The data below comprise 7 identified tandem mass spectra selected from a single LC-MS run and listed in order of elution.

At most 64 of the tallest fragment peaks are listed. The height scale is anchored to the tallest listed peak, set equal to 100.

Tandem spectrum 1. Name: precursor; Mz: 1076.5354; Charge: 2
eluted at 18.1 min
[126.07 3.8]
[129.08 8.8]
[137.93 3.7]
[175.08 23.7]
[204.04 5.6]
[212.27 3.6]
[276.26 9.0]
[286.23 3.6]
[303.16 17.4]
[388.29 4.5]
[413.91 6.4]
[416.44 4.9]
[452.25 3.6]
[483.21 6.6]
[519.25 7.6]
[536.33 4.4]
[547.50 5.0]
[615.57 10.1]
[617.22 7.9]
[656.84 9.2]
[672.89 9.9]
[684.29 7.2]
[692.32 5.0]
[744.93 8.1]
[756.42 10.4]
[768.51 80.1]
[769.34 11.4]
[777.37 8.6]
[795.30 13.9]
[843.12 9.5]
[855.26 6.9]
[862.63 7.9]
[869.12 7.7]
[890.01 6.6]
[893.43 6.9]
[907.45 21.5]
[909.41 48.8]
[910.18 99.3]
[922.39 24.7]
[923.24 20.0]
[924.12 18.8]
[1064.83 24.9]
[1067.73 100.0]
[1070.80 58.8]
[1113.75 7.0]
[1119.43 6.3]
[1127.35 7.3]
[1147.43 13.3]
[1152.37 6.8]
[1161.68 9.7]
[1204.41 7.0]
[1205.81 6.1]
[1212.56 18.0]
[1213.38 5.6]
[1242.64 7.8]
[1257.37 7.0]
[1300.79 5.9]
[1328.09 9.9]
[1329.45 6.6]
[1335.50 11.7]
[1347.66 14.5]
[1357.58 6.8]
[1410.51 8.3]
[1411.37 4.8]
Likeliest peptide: LSTLSDQVNQRDFESEKR (confidence 90%)
Calculated mass: 2151.0556 Da; Intensity explained: 41%; Backbone bonds with an ion: 6 of 17; Protein's organism: Mus musculus
Ion assignments:
[126.07 3.8] <unassigned>
[129.08 8.8] <unassigned>
[137.93 3.7] <unassigned>
[175.08 23.7] <y1>
[204.04 5.6] <unassigned>
[212.27 3.6] <unassigned>
[276.26 9.0] <unassigned>
[286.23 3.6] <y2-NH3>
[303.16 17.4] <y2>
[388.29 4.5] <unassigned>
[413.91 6.4] <unassigned>
[416.44 4.9] <unassigned>
[452.25 3.6] <unassigned>
[483.21 6.6] <unassigned>
[519.25 7.6] <y4>
[536.33 4.4] <unassigned>
[547.50 5.0] <unassigned>
[615.57 10.1] <unassigned>
[617.22 7.9] <b6>
[656.84 9.2] <unassigned>
[672.89 9.9] <unassigned>
[684.29 7.2] <unassigned>
[692.32 5.0] <unassigned>
[744.93 8.1] <unassigned>
[756.42 10.4] <unassigned>
[768.51 80.1] <y12²⁺>
[769.34 11.4] <unassigned>
[777.37 8.6] <y6-H2O>
[795.30 13.9] <y6>
[843.12 9.5] <unassigned>
[855.26 6.9] <unassigned>
[862.63 7.9] <unassigned>
[869.12 7.7] <unassigned>
[890.01 6.6] <unassigned>
[893.43 6.9] <y7-NH3>
[907.45 21.5] <unassigned>
[909.41 48.8] <unassigned>
[910.18 99.3] <y7>
[922.39 24.7] <unassigned>
[923.24 20.0] <unassigned>
[924.12 18.8] <unassigned>
[1064.83 24.9] <unassigned>
[1067.73 100.0] <precursor-H2O²⁺>
[1070.80 58.8] <unassigned>
[1113.75 7.0] <unassigned>
[1119.43 6.3] <unassigned>
[1127.35 7.3] <unassigned>
[1147.43 13.3] <unassigned>
[1152.37 6.8] <unassigned>
[1161.68 9.7] <unassigned>
[1204.41 7.0] <unassigned>
[1205.81 6.1] <unassigned>
[1212.56 18.0] <unassigned>
[1213.38 5.6] <unassigned>
[1242.64 7.8] <b11>
[1257.37 7.0] <unassigned>
[1300.79 5.9] <unassigned>
[1328.09 9.9] <unassigned>
[1329.45 6.6] <unassigned>
[1335.50 11.7] <unassigned>
[1347.66 14.5] <unassigned>
[1357.58 6.8] <b12>
[1410.51 8.3] <unassigned>
[1411.37 4.8] <unassigned>

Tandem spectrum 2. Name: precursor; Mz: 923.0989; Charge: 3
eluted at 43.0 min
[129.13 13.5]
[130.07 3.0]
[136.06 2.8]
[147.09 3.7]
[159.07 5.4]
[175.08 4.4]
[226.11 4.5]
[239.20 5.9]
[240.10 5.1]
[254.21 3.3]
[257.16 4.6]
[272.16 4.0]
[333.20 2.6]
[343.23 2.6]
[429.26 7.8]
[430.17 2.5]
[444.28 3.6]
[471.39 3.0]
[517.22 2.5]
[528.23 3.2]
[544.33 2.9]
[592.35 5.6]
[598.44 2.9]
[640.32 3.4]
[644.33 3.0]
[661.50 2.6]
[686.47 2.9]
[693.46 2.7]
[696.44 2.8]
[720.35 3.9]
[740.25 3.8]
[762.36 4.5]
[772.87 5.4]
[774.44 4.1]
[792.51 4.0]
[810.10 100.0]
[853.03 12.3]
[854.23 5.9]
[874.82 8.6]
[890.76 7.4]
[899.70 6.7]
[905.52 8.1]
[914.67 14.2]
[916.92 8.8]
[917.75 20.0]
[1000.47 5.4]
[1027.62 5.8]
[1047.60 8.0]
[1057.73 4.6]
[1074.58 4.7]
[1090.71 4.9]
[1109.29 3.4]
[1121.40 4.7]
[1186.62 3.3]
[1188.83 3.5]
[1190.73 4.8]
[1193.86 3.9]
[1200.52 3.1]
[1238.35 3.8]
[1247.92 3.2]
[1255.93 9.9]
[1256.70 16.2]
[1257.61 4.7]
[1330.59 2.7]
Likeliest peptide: KQPDSLDSVSSSVSSCLSNTTSSHGTR (confidence 90%)
Calculated mass: 2766.2726 Da; Intensity explained: 16%; Backbone bonds with an ion: 7 of 26; Protein's organism: Mus musculus
Ion assignments:
[129.13 13.5] <b2²⁺>
[130.07 3.0] <unassigned>
[136.06 2.8] <unassigned>
[147.09 3.7] <unassigned>
[159.07 5.4] <unassigned>
[175.08 4.4] <y1>
[226.11 4.5] <unassigned>
[239.20 5.9] <b2-H2O>
[240.10 5.1] <unassigned>
[254.21 3.3] <unassigned>
[257.16 4.6] <b2>
[272.16 4.0] <unassigned>
[333.20 2.6] <y3>
[343.23 2.6] <unassigned>
[429.26 7.8] <unassigned>
[430.17 2.5] <unassigned>
[444.28 3.6] <unassigned>
[471.39 3.0] <unassigned>
[517.22 2.5] <unassigned>
[528.23 3.2] <unassigned>
[544.33 2.9] <unassigned>
[592.35 5.6] <unassigned>
[598.44 2.9] <unassigned>
[640.32 3.4] <unassigned>
[644.33 3.0] <y6>
[661.50 2.6] <unassigned>
[686.47 2.9] <unassigned>
[693.46 2.7] <unassigned>
[696.44 2.8] <unassigned>
[720.35 3.9] <unassigned>
[740.25 3.8] <unassigned>
[762.36 4.5] <unassigned>
[772.87 5.4] <unassigned>
[774.44 4.1] <unassigned>
[792.51 4.0] <unassigned>
[810.10 100.0] <unassigned>
[853.03 12.3] <unassigned>
[854.23 5.9] <unassigned>
[874.82 8.6] <y26-H2O³⁺ or y26-NH3³⁺>
[890.76 7.4] <unassigned>
[899.70 6.7] <y18²⁺>
[905.52 8.1] <unassigned>
[914.67 14.2] <unassigned>
[916.92 8.8] <unassigned>
[917.75 20.0] <unassigned>
[1000.47 5.4] <unassigned>
[1027.62 5.8] <unassigned>
[1047.60 8.0] <y10>
[1057.73 4.6] <unassigned>
[1074.58 4.7] <unassigned>
[1090.71 4.9] <unassigned>
[1109.29 3.4] <unassigned>
[1121.40 4.7] <unassigned>
[1186.62 3.3] <unassigned>
[1188.83 3.5] <unassigned>
[1190.73 4.8] <unassigned>
[1193.86 3.9] <unassigned>
[1200.52 3.1] <unassigned>
[1238.35 3.8] <unassigned>
[1247.92 3.2] <unassigned>
[1255.93 9.9] <y25²⁺>
[1256.70 16.2] <unassigned>
[1257.61 4.7] <unassigned>
[1330.59 2.7] <b13>

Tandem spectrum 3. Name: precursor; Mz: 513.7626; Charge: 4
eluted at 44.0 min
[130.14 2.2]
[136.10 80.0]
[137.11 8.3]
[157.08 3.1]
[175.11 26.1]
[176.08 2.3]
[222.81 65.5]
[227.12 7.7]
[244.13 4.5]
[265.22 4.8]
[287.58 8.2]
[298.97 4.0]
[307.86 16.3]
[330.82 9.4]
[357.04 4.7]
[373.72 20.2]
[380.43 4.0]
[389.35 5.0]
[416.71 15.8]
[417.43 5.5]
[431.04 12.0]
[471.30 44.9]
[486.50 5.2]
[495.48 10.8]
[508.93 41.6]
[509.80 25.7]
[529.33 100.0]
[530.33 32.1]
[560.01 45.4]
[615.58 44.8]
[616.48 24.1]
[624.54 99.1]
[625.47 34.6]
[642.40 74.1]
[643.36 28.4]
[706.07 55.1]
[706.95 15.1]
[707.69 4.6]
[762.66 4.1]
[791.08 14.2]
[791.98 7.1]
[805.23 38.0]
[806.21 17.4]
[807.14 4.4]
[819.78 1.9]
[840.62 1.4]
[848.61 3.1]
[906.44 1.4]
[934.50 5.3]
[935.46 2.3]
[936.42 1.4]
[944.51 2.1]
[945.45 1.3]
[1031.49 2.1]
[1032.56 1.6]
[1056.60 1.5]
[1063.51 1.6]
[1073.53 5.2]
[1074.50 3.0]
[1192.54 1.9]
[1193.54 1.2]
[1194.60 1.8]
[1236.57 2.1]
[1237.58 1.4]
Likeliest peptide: DFSLEQLRQYDGARTPR (confidence 90%)
Calculated mass: 2051.0185 Da; Intensity explained: 23%; Backbone bonds with an ion: 3 of 16; Protein's organism: Mus musculus
Ion assignments:
[130.14 2.2] <unassigned>
[136.10 80.0] <imm. Y>
[137.11 8.3] <unassigned>
[157.08 3.1] <y1-H2O>
[175.11 26.1] <y1>
[176.08 2.3] <unassigned>
[222.81 65.5] <unassigned>
[227.12 7.7] <unassigned>
[244.13 4.5] <unassigned>
[265.22 4.8] <y4²⁺>
[287.58 8.2] <unassigned>
[298.97 4.0] <unassigned>
[307.86 16.3] <unassigned>
[330.82 9.4] <unassigned>
[357.04 4.7] <unassigned>
[373.72 20.2] <unassigned>
[380.43 4.0] <unassigned>
[389.35 5.0] <unassigned>
[416.71 15.8] <unassigned>
[417.43 5.5] <unassigned>
[431.04 12.0] <unassigned>
[471.30 44.9] <unassigned>
[486.50 5.2] <unassigned>
[495.48 10.8] <b8²⁺>
[508.93 41.6] <unassigned>
[509.80 25.7] <unassigned>
[529.33 100.0] <y4>
[530.33 32.1] <y4 isotope>
[560.01 45.4] <unassigned>
[615.58 44.8] <unassigned>
[616.48 24.1] <unassigned>
[624.54 99.1] <unassigned>
[625.47 34.6] <unassigned>
[642.40 74.1] <unassigned>
[643.36 28.4] <unassigned>
[706.07 55.1] <unassigned>
[706.95 15.1] <unassigned>
[707.69 4.6] <unassigned>
[762.66 4.1] <b13²⁺>
[791.08 14.2] <unassigned>
[791.98 7.1] <unassigned>
[805.23 38.0] <unassigned>
[806.21 17.4] <unassigned>
[807.14 4.4] <unassigned>
[819.78 1.9] <unassigned>
[840.62 1.4] <unassigned>
[848.61 3.1] <unassigned>
[906.44 1.4] <unassigned>
[934.50 5.3] <unassigned>
[935.46 2.3] <unassigned>
[936.42 1.4] <unassigned>
[944.51 2.1] <unassigned>
[945.45 1.3] <unassigned>
[1031.49 2.1] <unassigned>
[1032.56 1.6] <unassigned>
[1056.60 1.5] <unassigned>
[1063.51 1.6] <y9>
[1073.53 5.2] <unassigned>
[1074.50 3.0] <unassigned>
[1192.54 1.9] <unassigned>
[1193.54 1.2] <unassigned>
[1194.60 1.8] <unassigned>
[1236.57 2.1] <unassigned>
[1237.58 1.4] <unassigned>

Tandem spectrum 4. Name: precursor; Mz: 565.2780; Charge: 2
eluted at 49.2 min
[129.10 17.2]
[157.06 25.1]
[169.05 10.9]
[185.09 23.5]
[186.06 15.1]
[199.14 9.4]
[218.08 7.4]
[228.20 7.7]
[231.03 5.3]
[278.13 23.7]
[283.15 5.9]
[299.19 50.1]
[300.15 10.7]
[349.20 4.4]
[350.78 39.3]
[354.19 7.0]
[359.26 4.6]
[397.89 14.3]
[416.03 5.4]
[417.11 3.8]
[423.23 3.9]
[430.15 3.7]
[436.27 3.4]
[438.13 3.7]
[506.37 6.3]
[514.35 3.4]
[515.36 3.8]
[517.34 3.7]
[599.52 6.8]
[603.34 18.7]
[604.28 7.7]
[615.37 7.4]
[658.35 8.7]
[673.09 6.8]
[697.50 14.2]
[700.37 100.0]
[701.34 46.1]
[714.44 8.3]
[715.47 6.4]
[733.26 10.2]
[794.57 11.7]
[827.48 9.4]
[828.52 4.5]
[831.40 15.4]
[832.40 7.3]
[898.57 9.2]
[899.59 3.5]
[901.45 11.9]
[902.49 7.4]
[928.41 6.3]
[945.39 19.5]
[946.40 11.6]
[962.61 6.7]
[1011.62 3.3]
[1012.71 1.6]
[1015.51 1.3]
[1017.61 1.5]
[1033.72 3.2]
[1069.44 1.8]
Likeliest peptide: ALNMPPLDCR (confidence 99%)
Calculated mass: 1128.5420 Da; Intensity explained: 58%; Backbone bonds with an ion: 6 of 9; Protein's organism: Mus musculus
Ion assignments:
[129.10 17.2] <unassigned>
[157.06 25.1] <a2 or y1-H2O>
[169.05 10.9] <unassigned>
[185.09 23.5] <b2>
[186.06 15.1] <unassigned>
[199.14 9.4] <unassigned>
[218.08 7.4] <unassigned>
[228.20 7.7] <unassigned>
[231.03 5.3] <unassigned>
[278.13 23.7] <y2>
[283.15 5.9] <unassigned>
[299.19 50.1] <b3>
[300.15 10.7] <unassigned>
[349.20 4.4] <unassigned>
[350.78 39.3] <y6²⁺>
[354.19 7.0] <unassigned>
[359.26 4.6] <unassigned>
[397.89 14.3] <unassigned>
[416.03 5.4] <unassigned>
[417.11 3.8] <unassigned>
[423.23 3.9] <unassigned>
[430.15 3.7] <b4>
[436.27 3.4] <unassigned>
[438.13 3.7] <unassigned>
[506.37 6.3] <y4>
[514.35 3.4] <unassigned>
[515.36 3.8] <unassigned>
[517.34 3.7] <unassigned>
[599.52 6.8] <unassigned>
[603.34 18.7] <y5>
[604.28 7.7] <y5 isotope>
[615.37 7.4] <unassigned>
[658.35 8.7] <unassigned>
[673.09 6.8] <unassigned>
[697.50 14.2] <unassigned>
[700.37 100.0] <y6>
[701.34 46.1] <y6 isotope>
[714.44 8.3] <unassigned>
[715.47 6.4] <unassigned>
[733.26 10.2] <unassigned>
[794.57 11.7] <unassigned>
[827.48 9.4] <unassigned>
[828.52 4.5] <unassigned>
[831.40 15.4] <y7>
[832.40 7.3] <y7 isotope>
[898.57 9.2] <unassigned>
[899.59 3.5] <unassigned>
[901.45 11.9] <unassigned>
[902.49 7.4] <unassigned>
[928.41 6.3] <y8-NH3>
[945.39 19.5] <y8>
[946.40 11.6] <y8 isotope>
[962.61 6.7] <unassigned>
[1011.62 3.3] <unassigned>
[1012.71 1.6] <unassigned>
[1015.51 1.3] <unassigned>
[1017.61 1.5] <unassigned>
[1033.72 3.2] <unassigned>
[1069.44 1.8] <unassigned>

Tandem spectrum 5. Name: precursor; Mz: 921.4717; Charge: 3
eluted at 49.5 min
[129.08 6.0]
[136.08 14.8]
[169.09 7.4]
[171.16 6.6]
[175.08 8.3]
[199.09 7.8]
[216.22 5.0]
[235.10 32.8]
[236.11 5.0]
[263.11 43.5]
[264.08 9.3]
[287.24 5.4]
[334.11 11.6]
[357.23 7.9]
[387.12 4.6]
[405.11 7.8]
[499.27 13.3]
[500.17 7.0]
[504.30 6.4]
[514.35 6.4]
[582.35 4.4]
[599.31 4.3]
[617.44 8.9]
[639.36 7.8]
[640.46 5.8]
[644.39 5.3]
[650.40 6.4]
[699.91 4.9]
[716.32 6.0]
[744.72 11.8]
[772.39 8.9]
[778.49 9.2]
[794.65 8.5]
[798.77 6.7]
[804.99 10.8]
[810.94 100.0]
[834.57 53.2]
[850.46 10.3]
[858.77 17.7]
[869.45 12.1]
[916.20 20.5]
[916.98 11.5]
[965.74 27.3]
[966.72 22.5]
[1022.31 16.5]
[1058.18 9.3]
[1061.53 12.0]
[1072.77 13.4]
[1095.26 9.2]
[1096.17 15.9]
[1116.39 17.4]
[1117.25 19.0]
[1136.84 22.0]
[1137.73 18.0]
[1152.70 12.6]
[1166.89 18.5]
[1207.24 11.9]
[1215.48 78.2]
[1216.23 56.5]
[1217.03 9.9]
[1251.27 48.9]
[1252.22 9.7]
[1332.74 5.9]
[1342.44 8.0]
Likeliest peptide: VYAPTSTLVDQHYANEEKVLVTER (confidence 99%)
Calculated mass: 2761.3923 Da; Intensity explained: 43%; Backbone bonds with an ion: 14 of 23
Ion assignments:
[129.08 6.0] <unassigned>
[136.08 14.8] <imm. Y>
[169.09 7.4] <unassigned>
[171.16 6.6] <unassigned>
[175.08 8.3] <y1>
[199.09 7.8] <unassigned>
[216.22 5.0] <unassigned>
[235.10 32.8] <a2>
[236.11 5.0] <unassigned>
[263.11 43.5] <b2>
[264.08 9.3] <unassigned>
[287.24 5.4] <y2-NH3>
[334.11 11.6] <b3>
[357.23 7.9] <unassigned>
[387.12 4.6] <y3-H2O>
[405.11 7.8] <y3>
[499.27 13.3] <unassigned>
[500.17 7.0] <unassigned>
[504.30 6.4] <y4>
[514.35 6.4] <b5-H2O>
[582.35 4.4] <unassigned>
[599.31 4.3] <y5-H2O>
[617.44 8.9] <y5>
[639.36 7.8] <unassigned>
[640.46 5.8] <unassigned>
[644.39 5.3] <unassigned>
[650.40 6.4] <unassigned>
[699.91 4.9] <unassigned>
[716.32 6.0] <unassigned>
[744.72 11.8] <y19³⁺>
[772.39 8.9] <unassigned>
[778.49 9.2] <unassigned>
[794.65 8.5] <y13²⁺>
[798.77 6.7] <unassigned>
[804.99 10.8] <unassigned>
[810.94 100.0] <unassigned>
[834.57 53.2] <y22³⁺>
[850.46 10.3] <unassigned>
[858.77 17.7] <y14²⁺>
[869.45 12.1] <unassigned>
[916.20 20.5] <y15²⁺>
[916.98 11.5] <unassigned>
[965.74 27.3] <y16²⁺>
[966.72 22.5] <unassigned>
[1022.31 16.5] <y17²⁺>
[1058.18 9.3] <unassigned>
[1061.53 12.0] <unassigned>
[1072.77 13.4] <y18²⁺>
[1095.26 9.2] <unassigned>
[1096.17 15.9] <unassigned>
[1116.39 17.4] <y19²⁺>
[1117.25 19.0] <unassigned>
[1136.84 22.0] <unassigned>
[1137.73 18.0] <unassigned>
[1152.70 12.6] <unassigned>
[1166.89 18.5] <y20²⁺>
[1207.24 11.9] <unassigned>
[1215.48 78.2] <y21²⁺>
[1216.23 56.5] <unassigned>
[1217.03 9.9] <unassigned>
[1251.27 48.9] <unassigned>
[1252.22 9.7] <unassigned>
[1332.74 5.9] <unassigned>
[1342.44 8.0] <unassigned>

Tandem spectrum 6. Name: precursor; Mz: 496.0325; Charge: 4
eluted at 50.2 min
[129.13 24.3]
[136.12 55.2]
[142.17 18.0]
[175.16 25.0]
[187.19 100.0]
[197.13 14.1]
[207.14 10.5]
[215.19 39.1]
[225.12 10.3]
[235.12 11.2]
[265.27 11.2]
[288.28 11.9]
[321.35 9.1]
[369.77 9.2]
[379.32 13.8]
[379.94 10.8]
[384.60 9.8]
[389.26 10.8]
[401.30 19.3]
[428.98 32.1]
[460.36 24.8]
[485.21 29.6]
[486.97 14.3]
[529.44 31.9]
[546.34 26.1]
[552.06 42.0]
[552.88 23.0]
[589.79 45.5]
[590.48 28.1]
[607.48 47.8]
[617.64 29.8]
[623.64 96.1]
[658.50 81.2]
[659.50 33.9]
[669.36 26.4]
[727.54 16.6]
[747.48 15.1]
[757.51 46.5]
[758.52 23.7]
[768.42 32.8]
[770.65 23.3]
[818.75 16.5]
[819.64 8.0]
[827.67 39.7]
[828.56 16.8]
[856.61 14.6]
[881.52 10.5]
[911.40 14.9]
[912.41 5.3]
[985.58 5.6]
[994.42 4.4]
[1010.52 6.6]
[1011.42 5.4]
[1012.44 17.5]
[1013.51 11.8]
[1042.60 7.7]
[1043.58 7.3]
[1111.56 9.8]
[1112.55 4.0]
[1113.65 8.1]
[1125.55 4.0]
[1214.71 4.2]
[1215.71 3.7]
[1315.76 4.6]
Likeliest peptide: ITINSHTTAGEVVEKLIR (confidence 99%)
Calculated mass: 1980.1004 Da; Intensity explained: 58%; Backbone bonds with an ion: 17 of 17; Protein's organism: Mus musculus
Ion assignments:
[129.13 24.3] <unassigned>
[136.12 55.2] <unassigned>
[142.17 18.0] <unassigned>
[175.16 25.0] <y1>
[187.19 100.0] <a2>
[197.13 14.1] <b2-H2O>
[207.14 10.5] <unassigned>
[215.19 39.1] <b2>
[225.12 10.3] <unassigned>
[235.12 11.2] <unassigned>
[265.27 11.2] <y4²⁺ or b5²⁺>
[288.28 11.9] <y2>
[321.35 9.1] <unassigned>
[369.77 9.2] <unassigned>
[379.32 13.8] <y6²⁺>
[379.94 10.8] <unassigned>
[384.60 9.8] <b7²⁺>
[389.26 10.8] <unassigned>
[401.30 19.3] <y3>
[428.98 32.1] <y7²⁺>
[460.36 24.8] <unassigned>
[485.21 29.6] <y13³⁺>
[486.97 14.3] <unassigned>
[529.44 31.9] <y4>
[546.34 26.1] <unassigned>
[552.06 42.0] <y15³⁺>
[552.88 23.0] <unassigned>
[589.79 45.5] <y16³⁺>
[590.48 28.1] <unassigned>
[607.48 47.8] <unassigned>
[617.64 29.8] <unassigned>
[623.64 96.1] <y17³⁺>
[658.50 81.2] <y5>
[659.50 33.9] <y5 isotope>
[669.36 26.4] <unassigned>
[727.54 16.6] <unassigned>
[747.48 15.1] <unassigned>
[757.51 46.5] <y6>
[758.52 23.7] <y6 isotope>
[768.42 32.8] <unassigned>
[770.65 23.3] <y14²⁺>
[818.75 16.5] <unassigned>
[819.64 8.0] <unassigned>
[827.67 39.7] <y15²⁺>
[828.56 16.8] <unassigned>
[856.61 14.6] <y7>
[881.52 10.5] <unassigned>
[911.40 14.9] <unassigned>
[912.41 5.3] <unassigned>
[985.58 5.6] <y8>
[994.42 4.4] <unassigned>
[1010.52 6.6] <unassigned>
[1011.42 5.4] <unassigned>
[1012.44 17.5] <unassigned>
[1013.51 11.8] <unassigned>
[1042.60 7.7] <y9>
[1043.58 7.3] <unassigned>
[1111.56 9.8] <unassigned>
[1112.55 4.0] <unassigned>
[1113.65 8.1] <y10>
[1125.55 4.0] <b11>
[1214.71 4.2] <y11>
[1215.71 3.7] <y11 isotope>
[1315.76 4.6] <y12>

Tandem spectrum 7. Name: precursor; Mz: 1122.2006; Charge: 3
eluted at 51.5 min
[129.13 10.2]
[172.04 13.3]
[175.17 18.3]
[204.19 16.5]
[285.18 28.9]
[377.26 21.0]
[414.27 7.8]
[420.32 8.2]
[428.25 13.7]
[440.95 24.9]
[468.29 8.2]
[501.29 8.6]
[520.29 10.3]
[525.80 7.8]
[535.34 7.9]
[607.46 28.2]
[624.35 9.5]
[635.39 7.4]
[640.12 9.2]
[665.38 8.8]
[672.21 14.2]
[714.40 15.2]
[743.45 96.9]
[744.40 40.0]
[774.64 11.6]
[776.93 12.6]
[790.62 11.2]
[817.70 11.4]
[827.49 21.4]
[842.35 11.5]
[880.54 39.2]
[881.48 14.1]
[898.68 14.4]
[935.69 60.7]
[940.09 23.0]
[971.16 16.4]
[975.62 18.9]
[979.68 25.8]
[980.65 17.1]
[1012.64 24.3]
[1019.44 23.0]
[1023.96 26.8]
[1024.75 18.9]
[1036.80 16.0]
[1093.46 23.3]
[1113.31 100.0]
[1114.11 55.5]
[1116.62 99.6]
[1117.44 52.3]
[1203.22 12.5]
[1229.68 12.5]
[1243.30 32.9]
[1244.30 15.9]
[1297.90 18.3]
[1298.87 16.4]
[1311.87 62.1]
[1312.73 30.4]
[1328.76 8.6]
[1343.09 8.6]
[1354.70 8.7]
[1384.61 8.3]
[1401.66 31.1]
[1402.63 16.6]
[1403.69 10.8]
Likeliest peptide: KERPISMINEASNYNMASDYAVHPMSPVGR (confidence 99%)
Calculated mass: 3363.5799 Da; Intensity explained: 44%; Backbone bonds with an ion: 15 of 29; Protein's organism: Mus musculus
Ion assignments:
[129.13 10.2] <unassigned>
[172.04 13.3] <unassigned>
[175.17 18.3] <y1>
[204.19 16.5] <unassigned>
[285.18 28.9] <unassigned>
[377.26 21.0] <unassigned>
[414.27 7.8] <b3>
[420.32 8.2] <unassigned>
[428.25 13.7] <y4>
[440.95 24.9] <y8²⁺>
[468.29 8.2] <unassigned>
[501.29 8.6] <unassigned>
[520.29 10.3] <unassigned>
[525.80 7.8] <y10²⁺>
[535.34 7.9] <b9²⁺>
[607.46 28.2] <b5-NH3 or y11²⁺>
[624.35 9.5] <b5>
[635.39 7.4] <b11²⁺>
[640.12 9.2] <unassigned>
[665.38 8.8] <unassigned>
[672.21 14.2] <unassigned>
[714.40 15.2] <unassigned>
[743.45 96.9] <y7>
[744.40 40.0] <y7 isotope>
[774.64 11.6] <unassigned>
[776.93 12.6] <unassigned>
[790.62 11.2] <unassigned>
[817.70 11.4] <b14²⁺>
[827.49 21.4] <unassigned>
[842.35 11.5] <unassigned>
[880.54 39.2] <y8>
[881.48 14.1] <y8 isotope>
[898.68 14.4] <unassigned>
[935.69 60.7] <unassigned>
[940.09 23.0] <b16²⁺>
[971.16 16.4] <unassigned>
[975.62 18.9] <b17²⁺>
[979.68 25.8] <y9>
[980.65 17.1] <y9 isotope>
[1012.64 24.3] <unassigned>
[1019.44 23.0] <b18²⁺>
[1023.96 26.8] <unassigned>
[1024.75 18.9] <unassigned>
[1036.80 16.0] <y28³⁺>
[1093.46 23.3] <unassigned>
[1113.31 100.0] <unassigned>
[1114.11 55.5] <unassigned>
[1116.62 99.6] <precursor-H2O³⁺>
[1117.44 52.3] <unassigned>
[1203.22 12.5] <unassigned>
[1229.68 12.5] <unassigned>
[1243.30 32.9] <b22²⁺>
[1244.30 15.9] <unassigned>
[1297.90 18.3] <unassigned>
[1298.87 16.4] <unassigned>
[1311.87 62.1] <b23²⁺>
[1312.73 30.4] <unassigned>
[1328.76 8.6] <y12>
[1343.09 8.6] <unassigned>
[1354.70 8.7] <unassigned>
[1384.61 8.3] <unassigned>
[1401.66 31.1] <unassigned>
[1402.63 16.6] <unassigned>
[1403.69 10.8] <unassigned>

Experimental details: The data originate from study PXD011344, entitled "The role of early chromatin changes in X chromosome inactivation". The sample originates from Mus musculus. Recorded for this sample: strain: TX1072 female embryonic stem cell line or derived clone; material: embryonic stem cell nuclear extract; extract: anti-FLAG immunoprecipitation, on-bead digest. Proteins were proteolysed with trypsin. Run on Orbitrap Fusion, fragmented with HCD. Fragments were measured at unit resolution, so match them within 0.5 m/z.